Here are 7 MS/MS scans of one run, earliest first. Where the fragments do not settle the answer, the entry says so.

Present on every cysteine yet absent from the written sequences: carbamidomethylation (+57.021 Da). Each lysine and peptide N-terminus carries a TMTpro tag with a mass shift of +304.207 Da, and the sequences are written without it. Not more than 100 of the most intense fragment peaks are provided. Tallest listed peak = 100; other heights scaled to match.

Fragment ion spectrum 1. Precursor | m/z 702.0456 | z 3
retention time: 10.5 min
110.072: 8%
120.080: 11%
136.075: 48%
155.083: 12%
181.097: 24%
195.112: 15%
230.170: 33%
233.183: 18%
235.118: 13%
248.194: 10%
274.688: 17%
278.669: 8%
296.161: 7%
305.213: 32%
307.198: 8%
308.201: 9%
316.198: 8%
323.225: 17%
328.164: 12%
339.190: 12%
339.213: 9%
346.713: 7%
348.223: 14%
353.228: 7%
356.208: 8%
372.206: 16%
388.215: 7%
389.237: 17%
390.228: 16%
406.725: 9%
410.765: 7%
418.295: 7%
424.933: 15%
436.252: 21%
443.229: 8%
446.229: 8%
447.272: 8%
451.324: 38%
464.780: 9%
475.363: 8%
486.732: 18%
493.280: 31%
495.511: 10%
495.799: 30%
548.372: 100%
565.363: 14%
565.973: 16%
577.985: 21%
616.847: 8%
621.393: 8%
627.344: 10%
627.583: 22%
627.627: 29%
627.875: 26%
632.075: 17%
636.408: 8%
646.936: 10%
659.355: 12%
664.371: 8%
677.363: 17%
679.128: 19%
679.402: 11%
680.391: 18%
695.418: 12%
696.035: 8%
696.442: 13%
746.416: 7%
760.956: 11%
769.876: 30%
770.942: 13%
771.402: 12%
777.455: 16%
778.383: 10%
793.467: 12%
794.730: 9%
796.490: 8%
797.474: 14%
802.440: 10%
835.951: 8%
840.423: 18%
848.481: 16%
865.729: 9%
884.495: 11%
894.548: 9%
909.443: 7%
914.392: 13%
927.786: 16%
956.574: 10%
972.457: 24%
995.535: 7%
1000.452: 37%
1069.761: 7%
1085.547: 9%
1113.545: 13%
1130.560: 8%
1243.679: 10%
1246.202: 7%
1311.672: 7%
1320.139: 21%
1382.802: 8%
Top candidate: MGPSYCLPPTFPK at M+1
Confidence: very high
PTMs: only the fixed ones; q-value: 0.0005; Source protein: Phosphoribosylformylglycinamidine synthase (PFAS, O15067); Order taken from the database: P3-S4
Ion assignments:
y2	548.372
Imm-Y	136.075
y1	451.324
b6	1000.452
cleaved tag	305.213
b2	493.280
y6++	495.799
a6	972.457
b1	436.252
b5	840.423
b4	677.363
y2++	274.688
y4-NH3++	390.228
y3++	348.223
b7	1113.545
b4-H2O	659.355
Imm-F	120.080
a7	1085.547
precursor-NH3+++	696.035
internal-PPTF	443.229
y4	796.490
y5++	447.272
internal-PPT	296.161

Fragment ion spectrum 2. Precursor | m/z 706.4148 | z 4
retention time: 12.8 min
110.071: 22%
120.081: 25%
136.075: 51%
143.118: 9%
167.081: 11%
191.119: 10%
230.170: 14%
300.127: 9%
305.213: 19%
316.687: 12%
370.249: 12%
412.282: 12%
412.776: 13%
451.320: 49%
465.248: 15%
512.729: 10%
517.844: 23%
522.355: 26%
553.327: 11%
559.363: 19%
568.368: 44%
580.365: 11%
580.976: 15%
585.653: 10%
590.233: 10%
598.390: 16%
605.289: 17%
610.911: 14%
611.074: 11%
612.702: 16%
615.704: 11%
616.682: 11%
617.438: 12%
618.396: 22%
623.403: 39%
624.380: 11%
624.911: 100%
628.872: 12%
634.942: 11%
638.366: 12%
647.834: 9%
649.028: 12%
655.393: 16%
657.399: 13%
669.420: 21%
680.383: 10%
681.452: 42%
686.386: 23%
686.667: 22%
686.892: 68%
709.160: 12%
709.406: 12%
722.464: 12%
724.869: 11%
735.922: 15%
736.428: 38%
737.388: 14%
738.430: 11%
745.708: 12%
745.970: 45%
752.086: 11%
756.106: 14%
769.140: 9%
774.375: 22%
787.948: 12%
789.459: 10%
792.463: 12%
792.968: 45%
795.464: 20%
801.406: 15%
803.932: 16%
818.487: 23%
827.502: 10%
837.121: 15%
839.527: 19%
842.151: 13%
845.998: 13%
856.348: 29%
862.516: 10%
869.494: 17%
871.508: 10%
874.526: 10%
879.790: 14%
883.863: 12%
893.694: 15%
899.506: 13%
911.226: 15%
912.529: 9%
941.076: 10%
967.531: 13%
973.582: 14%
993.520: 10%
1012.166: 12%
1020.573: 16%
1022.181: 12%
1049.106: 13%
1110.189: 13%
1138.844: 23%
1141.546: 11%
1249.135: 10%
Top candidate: KEYGGLDVLVNNAGIAFK at M+2
Confidence: low
Next best: KEYGGLDVLVN(deam)NAGIAFK at M+1 [low]; KEYGGLDVLVNN(deam)AGIAFK at M+1 [very low]
A deamidated peptide is hard to tell from a heavier isotope of the unmodified one.
Source protein: Carbonyl reductase [NADPH] 1 (CBR1, P16152)
Ion assignments under the best match:
b7++ 13C	686.892
Imm-Y	136.075
y1	451.320
b9++ 13C	792.968
b8++ 13C	736.428
Imm-F	120.081
b7++	686.386
y3	669.420
cleaved tag	305.213
y5	839.527
y2	598.390
b8++	735.922
b9++	792.463
b6++	628.872

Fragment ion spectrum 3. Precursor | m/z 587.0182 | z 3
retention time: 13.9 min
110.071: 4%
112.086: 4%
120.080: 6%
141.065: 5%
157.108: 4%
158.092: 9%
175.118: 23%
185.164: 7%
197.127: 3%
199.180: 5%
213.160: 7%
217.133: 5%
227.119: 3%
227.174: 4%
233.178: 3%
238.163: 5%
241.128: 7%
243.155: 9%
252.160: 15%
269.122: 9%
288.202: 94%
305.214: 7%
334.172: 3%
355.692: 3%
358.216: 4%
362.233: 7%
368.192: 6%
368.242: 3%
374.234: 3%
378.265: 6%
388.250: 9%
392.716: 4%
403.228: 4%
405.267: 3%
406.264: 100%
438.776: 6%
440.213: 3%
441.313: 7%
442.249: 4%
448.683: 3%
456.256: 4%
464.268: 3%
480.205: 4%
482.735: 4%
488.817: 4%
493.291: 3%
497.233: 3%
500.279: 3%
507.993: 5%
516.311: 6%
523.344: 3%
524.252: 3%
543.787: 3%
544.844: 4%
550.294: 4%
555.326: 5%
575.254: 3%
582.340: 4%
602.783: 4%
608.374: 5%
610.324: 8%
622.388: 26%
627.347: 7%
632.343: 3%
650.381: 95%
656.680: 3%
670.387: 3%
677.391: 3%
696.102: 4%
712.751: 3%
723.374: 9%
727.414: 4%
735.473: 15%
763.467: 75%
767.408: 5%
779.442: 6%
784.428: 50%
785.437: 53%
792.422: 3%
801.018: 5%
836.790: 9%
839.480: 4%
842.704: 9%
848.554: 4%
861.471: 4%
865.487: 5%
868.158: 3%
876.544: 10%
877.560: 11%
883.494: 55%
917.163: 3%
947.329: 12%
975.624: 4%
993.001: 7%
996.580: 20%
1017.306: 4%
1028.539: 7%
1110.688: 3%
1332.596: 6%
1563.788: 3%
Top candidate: TPFLLVGT(-h2o)QIDLR
Confidence: high
PTMs: dehydration on T8; Error: -2.1 ppm; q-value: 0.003; Source protein: Cell division control protein 42 homolog (CDC42, P60953); Order taken from the database: P2-F3, T8-Q9
Ion assignments:
b1	406.264
b3	650.381
y2	288.202
b4	763.467
y8	883.494
y7	784.428
a3	622.388
y1	175.118
y9	996.580
a4	735.473
b5	876.544
internal-GT(-h2o)Q	269.122
y1-NH3	158.092
cleaved tag	305.214
internal-LV-CO	185.164
internal-LV	213.160
y5-NH3	627.347
internal-VGT(-h2o)Q	368.192
Imm-F	120.080
y4	516.311
a1	378.265
internal-LL-CO	199.180
y7-NH3	767.408
internal-GT(-h2o)	141.065
y8-H2O	865.487
y8++	442.249
b6	975.624
y7++	392.716
y1-H2O	157.108
a5	848.554
internal-LL	227.174
Imm-R-NH3	112.086
y3	403.228
y6	727.414
internal-T(-h2o)QID	440.213
y6-NH3++	355.692
y12++	677.391

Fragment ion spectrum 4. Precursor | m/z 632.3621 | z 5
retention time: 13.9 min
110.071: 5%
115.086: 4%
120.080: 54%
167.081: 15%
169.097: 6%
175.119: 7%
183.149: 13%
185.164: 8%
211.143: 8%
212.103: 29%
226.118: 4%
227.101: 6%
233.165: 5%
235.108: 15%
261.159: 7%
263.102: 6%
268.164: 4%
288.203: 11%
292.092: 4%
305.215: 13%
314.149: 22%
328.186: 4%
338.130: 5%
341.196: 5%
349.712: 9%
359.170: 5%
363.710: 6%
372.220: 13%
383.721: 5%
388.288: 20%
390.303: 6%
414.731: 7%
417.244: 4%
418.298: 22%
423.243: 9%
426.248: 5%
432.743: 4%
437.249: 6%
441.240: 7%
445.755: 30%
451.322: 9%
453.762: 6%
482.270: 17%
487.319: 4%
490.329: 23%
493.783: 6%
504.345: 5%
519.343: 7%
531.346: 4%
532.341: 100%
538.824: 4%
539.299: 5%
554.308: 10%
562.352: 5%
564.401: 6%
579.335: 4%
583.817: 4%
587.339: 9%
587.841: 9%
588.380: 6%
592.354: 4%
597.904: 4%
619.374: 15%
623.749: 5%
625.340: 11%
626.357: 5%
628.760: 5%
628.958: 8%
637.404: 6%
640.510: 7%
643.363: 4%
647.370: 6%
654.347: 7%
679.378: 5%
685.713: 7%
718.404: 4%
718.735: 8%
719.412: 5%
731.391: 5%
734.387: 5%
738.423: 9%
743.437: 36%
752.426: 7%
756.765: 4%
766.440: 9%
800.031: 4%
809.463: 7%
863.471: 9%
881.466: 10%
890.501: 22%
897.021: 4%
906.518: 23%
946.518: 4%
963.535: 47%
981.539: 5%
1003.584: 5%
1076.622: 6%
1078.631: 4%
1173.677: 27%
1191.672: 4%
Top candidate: LNPNFLVDFGKEPLGPALAHELR at M+2
Confidence: very high
PTMs: only the fixed ones; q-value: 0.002; Source protein: Methanethiol oxidase (SELENBP1, Q13228); Order taken from the database: P3-N4, V7-E12
Ion assignments:
b2	532.341
Imm-F	120.080
y9	963.535
b4	743.437
internal-NP	212.103
y11	1173.677
internal-GK	490.329
y8	906.518
b1	418.298
b5	890.501
y9++	482.270
internal-DF-CO	235.108
internal-GKE	619.374
internal-PL-CO	183.149
cleaved tag	305.215
y2	288.203
y5	625.340
y4	554.308
y6	738.423
y11++ 13C	587.841
y11++	587.339
internal-FGKE	766.440
y17+++ 13C	718.735
internal-PL	211.143
internal-FL	261.159
internal-DFGK	752.426
y1	175.119
y7	809.463
a1	390.303
y8++	453.762
internal-DF	263.102
internal-EP	227.101
internal-PA	169.097
y10	1076.622
Imm-H	110.071
internal-PNF	359.170
internal-KE	562.352
a2	504.345
internal-FL-CO	233.165
b6	1003.584
internal-GPA	226.118
y17+++	718.404
internal-LVD	328.186
internal-PLG	268.164
y3	417.244
y9-NH3	946.518

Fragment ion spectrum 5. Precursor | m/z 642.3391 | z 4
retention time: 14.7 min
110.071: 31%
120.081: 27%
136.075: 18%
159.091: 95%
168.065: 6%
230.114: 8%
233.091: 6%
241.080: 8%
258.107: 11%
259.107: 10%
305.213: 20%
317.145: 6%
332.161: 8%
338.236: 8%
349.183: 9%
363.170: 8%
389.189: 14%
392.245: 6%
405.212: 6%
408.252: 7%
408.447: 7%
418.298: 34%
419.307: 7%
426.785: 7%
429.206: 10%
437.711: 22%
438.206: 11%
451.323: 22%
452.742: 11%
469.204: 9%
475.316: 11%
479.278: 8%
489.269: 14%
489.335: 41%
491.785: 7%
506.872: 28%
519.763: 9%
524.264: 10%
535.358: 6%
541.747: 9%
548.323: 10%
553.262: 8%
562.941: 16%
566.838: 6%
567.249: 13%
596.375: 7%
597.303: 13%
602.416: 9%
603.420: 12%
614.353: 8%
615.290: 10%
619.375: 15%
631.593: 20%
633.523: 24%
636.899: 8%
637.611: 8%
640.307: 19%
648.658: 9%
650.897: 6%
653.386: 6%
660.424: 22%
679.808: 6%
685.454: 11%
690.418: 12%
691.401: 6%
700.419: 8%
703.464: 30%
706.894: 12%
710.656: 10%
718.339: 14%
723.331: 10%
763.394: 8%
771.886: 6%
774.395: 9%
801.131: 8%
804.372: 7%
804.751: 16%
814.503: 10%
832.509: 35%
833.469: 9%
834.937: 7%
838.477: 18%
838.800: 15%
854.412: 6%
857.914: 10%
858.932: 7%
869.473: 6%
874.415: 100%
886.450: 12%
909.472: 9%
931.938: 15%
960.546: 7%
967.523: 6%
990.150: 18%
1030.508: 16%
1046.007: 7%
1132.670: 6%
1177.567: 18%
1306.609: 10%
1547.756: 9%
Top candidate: LALTEWLQEFGVPHQYSSR at M+1
Confidence: very high
PTMs: only the fixed ones; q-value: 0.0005; Source protein: Protein O-GlcNAcase (OGA, O60502); Order taken from the database: L7-Q8, G11-V12, Q15-Y16, S17-R19
Ion assignments:
y7	874.415
Imm-W	159.091
b2	489.335
b5	832.509
b1	418.298
Imm-H	110.071
b4	703.464
Imm-F	120.081
y7++	437.711
cleaved tag	305.213
y5	640.307
y10	1177.567
Imm-Y	136.075
y9	1030.508
y15++	931.938
y6++	389.189
b3 13C	603.420
b4-H2O	685.454
internal-QE	258.107
y11	1306.609
b5-H2O	814.503
y7-NH3++	429.206
y13++	774.395
b3	602.416
y13	1547.756
y3	349.183
internal-QE-CO	230.114
y3-NH3	332.161

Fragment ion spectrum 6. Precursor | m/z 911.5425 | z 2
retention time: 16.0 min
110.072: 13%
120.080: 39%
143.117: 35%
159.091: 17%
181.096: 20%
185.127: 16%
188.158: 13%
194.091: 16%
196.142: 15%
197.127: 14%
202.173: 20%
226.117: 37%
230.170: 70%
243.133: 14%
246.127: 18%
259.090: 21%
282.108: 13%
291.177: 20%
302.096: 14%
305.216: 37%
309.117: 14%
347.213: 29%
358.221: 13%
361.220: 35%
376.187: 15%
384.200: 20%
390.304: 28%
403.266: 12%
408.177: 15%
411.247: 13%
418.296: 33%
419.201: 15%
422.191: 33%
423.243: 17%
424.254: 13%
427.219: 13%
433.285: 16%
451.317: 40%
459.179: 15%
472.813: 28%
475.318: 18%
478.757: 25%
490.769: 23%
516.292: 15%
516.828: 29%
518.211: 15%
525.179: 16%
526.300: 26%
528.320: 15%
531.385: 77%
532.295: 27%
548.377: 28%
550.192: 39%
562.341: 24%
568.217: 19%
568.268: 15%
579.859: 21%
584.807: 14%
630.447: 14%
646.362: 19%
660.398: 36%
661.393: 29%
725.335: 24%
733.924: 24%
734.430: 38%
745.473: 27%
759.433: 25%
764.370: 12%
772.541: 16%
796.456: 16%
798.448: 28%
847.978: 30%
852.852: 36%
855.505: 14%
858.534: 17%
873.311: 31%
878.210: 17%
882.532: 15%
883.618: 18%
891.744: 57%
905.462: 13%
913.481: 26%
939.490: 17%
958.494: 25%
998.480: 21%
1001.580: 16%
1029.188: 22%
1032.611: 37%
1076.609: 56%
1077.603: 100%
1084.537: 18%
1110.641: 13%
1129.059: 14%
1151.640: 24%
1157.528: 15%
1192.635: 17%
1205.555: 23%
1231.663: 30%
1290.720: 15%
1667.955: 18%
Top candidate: LLVDGFLLGIDVSR at M+1
Confidence: very high
PTMs: only the fixed ones; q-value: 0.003; Source protein: Rho GTPase-activating protein 35 (ARHGAP35, Q9NRY4); Order taken from the database: G5-L7, G9-D11, V12-R14
Ion assignments:
y10 13C	1077.603
b2	531.385
y10	1076.609
Imm-F	120.080
cleaved tag	305.216
y3	361.220
b1	418.296
a1	390.304
b4	745.473
y7	759.433
y6	646.362
y9-H2O	1001.580
y12	1290.720
y8-NH3	855.505
b3	630.447

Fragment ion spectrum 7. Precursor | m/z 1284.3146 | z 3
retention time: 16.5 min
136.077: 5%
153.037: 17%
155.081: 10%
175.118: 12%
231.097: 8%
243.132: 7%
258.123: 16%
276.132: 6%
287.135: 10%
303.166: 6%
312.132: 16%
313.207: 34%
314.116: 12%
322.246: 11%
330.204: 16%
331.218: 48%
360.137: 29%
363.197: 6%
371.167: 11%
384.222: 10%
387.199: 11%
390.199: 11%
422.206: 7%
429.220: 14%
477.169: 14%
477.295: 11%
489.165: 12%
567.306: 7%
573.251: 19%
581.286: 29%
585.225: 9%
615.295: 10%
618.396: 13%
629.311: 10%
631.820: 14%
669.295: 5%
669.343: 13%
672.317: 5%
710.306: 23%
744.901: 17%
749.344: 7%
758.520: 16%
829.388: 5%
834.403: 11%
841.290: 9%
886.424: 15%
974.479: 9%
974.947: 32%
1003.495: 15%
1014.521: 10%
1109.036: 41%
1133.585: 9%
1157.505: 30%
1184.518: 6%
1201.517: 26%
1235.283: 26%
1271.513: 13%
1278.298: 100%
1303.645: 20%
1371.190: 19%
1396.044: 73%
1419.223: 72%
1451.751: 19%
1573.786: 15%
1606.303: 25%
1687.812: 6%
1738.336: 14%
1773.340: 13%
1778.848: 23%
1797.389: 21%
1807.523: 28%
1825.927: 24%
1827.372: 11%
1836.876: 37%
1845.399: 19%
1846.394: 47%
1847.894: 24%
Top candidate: ATYATSDFTLLELNNAANPAFNLFWAGWDRR at M+1
Confidence: low
Ion assignments:
precursor-NH3+++	1278.298
y2	331.218
y2-H2O	313.207
y17++	1003.495
y3-NH3	429.220
y1	175.118
b2	477.295
y4-NH3	615.295
Imm-Y	136.077
y5-NH3	672.317

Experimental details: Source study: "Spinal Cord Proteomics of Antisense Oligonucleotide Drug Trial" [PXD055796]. Sample: Homo sapiens. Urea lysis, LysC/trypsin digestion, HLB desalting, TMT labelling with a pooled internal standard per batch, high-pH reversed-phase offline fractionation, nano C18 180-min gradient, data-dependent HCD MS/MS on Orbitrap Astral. The sample: run type: fraction series; material: spinal cord tissue; extract: high-pH reversed-phase peptide fraction; fraction: 28. Protein digestion was performed with trypsin. Instrument: Orbitrap Astral (fragmentation by HCD).